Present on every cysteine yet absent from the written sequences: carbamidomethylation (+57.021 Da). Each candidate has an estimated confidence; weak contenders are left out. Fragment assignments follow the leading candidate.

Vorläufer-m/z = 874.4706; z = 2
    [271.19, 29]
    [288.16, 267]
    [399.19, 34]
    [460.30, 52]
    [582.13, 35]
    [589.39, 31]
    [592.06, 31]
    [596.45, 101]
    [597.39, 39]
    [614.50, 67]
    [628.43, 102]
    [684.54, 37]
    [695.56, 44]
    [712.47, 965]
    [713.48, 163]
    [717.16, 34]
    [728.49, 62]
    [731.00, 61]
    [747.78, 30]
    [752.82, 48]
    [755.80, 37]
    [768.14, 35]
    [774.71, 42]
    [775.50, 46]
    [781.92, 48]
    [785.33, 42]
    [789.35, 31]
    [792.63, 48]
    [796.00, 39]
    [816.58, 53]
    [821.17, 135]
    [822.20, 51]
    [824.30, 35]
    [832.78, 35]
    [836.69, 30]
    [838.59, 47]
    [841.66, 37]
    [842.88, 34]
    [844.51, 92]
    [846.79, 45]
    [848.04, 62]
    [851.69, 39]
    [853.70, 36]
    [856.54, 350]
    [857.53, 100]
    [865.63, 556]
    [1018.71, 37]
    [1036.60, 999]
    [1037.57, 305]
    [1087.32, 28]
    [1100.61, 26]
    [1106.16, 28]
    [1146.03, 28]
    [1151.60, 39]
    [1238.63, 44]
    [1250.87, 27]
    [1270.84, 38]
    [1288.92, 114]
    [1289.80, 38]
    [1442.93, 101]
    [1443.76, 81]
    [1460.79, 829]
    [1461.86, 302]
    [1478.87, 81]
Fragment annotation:
288.16: y2 +LR
460.30: y4 +GD
589.39: y5 +E
816.58: y7 +KV
1036.60: y9 +GY
1151.60: y10 +D
1478.87: y13 +EVV
399.19: b3 +IRE
597.39: b5 +VV
712.47: b6 +D
1288.92: b11
1460.79: b13 +GD
271.19: y2-NH3
695.56: b6-NH3
1270.84: b11-H2O
1442.93: b13-H2O
684.54: a6
865.63: prec-H2O++
713.48: b6 iso1
1037.57: y9 iso1
1289.80: b11 iso1
1461.86: b13 iso1
Peptide matches:
1. IREVVDGYKVEGDLR - 0.99
PTMs: none
Formula: C76H126N22O25
Theoretical neutral mass: 1746.9264 Da
Precursor mass error: +0.1 ppm
Share of listed intensity explained: 68%
Precursor neutral mass: 1746.927 Da
Order not shown by the fragments: I1-R2, G7-Y8, K9-V10, G12-D13, L14-R15

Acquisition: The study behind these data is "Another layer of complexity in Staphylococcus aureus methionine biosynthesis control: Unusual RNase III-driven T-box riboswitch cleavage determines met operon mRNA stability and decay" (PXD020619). Organism(s): Staphylococcus aureus subsp. aureus str. Newman. The digestion used trypsin. Fragmentation mode: CID. Fragment masses are of low resolution, good to about 0.5 m/z.